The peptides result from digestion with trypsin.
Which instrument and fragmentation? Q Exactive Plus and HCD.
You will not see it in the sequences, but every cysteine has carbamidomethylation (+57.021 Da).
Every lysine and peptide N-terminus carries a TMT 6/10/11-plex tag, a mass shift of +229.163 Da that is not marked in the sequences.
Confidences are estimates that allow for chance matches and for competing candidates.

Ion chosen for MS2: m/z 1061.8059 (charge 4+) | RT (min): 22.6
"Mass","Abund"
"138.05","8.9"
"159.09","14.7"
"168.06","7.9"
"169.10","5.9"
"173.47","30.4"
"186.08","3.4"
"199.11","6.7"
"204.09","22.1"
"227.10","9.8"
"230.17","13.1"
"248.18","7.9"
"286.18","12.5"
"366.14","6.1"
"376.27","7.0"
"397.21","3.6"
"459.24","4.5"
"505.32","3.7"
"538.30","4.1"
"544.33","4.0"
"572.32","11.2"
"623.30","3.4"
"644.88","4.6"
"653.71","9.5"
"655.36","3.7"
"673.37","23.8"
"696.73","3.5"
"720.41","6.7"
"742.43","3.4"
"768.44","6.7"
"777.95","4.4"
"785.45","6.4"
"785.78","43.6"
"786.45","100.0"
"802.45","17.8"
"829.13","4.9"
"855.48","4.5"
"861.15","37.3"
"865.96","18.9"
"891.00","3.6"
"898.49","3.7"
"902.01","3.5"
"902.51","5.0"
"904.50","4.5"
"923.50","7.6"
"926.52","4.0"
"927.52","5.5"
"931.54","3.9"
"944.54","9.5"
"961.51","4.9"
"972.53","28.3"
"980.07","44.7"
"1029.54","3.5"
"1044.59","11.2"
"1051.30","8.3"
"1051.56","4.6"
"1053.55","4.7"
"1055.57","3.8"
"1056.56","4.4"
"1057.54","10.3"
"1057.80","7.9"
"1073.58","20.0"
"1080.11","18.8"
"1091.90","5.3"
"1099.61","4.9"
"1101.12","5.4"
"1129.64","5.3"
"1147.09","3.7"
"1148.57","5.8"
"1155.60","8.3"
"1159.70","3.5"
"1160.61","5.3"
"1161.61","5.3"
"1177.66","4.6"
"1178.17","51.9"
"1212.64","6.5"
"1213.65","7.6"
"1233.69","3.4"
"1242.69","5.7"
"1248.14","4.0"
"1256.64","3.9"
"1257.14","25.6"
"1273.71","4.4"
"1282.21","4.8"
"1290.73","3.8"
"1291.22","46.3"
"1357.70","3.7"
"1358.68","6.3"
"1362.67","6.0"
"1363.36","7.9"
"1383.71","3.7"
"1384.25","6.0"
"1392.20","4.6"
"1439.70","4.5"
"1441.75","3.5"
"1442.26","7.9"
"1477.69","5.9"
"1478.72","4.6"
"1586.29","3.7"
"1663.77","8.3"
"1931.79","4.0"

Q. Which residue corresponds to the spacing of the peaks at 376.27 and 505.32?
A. That is a gap of 129.05, so it matches glutamate (E) (residue mass 129.04).

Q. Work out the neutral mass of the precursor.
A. From (m/z − 1.00728) × 4 we get 4243.194 Da.

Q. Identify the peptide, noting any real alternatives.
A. DNLTLWTSSDN[Deamidated]GEPEPVAEPSKEEKPAEEK
How sure: 95%

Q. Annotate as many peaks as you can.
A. 786.45: b5 | 1178.17: y15^2+ | 1291.22: y17^2+ | 980.07: y11^2+ | 785.78: y15^3+ | 861.15: y17^3+ | 972.53: b6 | 673.37: b4 | 1073.58: b7 | 1080.11: y13^2+ | 802.45: y5 | 159.09: Imm-W | 230.17: whole tag | 572.32: b3 | 1044.59: y12^2+ | 1057.54: precursor-NH3^4+ | 227.10: EP internal | 944.54: a6 | 653.71: y11^3+ | 1663.77: b13 | 1057.80: precursor-NH3^4+ M+1 | 376.27: y1 | 199.11: EP-CO internal | 720.41: y13^3+ | 768.44: b5-H2O | 1384.25: y19^2+ | 1362.67: b10 | 169.10: PA internal | 1477.69: b11 | 1242.69: y16^2+ | 1161.61: b8 M+1 | 1129.64: y14^2+ | 1160.61: b8 | 961.51: y20^3+ | 1282.21: y17-H2O^2+ | 1478.72: b23^2+ | 644.88: y7^2+ | 459.24: b2 | 1056.56: b7-NH3 | 544.33: a3 | 931.54: y10^2+ | 1055.57: b7-H2O | 655.36: b4-H2O | 1586.29: y23^2+ | 505.32: y2 | 397.21: EPVA internal | 1441.75: y20^2+ | 1159.70: y6 | 696.73: y12^3+ | 623.30: PEPVAE internal | 1233.69: y16-H2O^2+

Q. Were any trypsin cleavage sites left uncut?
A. Missed after K22; count 1.

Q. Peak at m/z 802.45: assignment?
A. m/z 802.45: y5, the last 5 residues (PAEEK), charge 1+.

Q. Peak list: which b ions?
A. b2, b3, b4, b5, b6, b7, b8, b10, b11, b13 and b23.

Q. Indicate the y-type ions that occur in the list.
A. y1, y2, y5, y6, y7, y10, y11, y12, y13, y14, y15, y16, y17, y19, y20 and y23.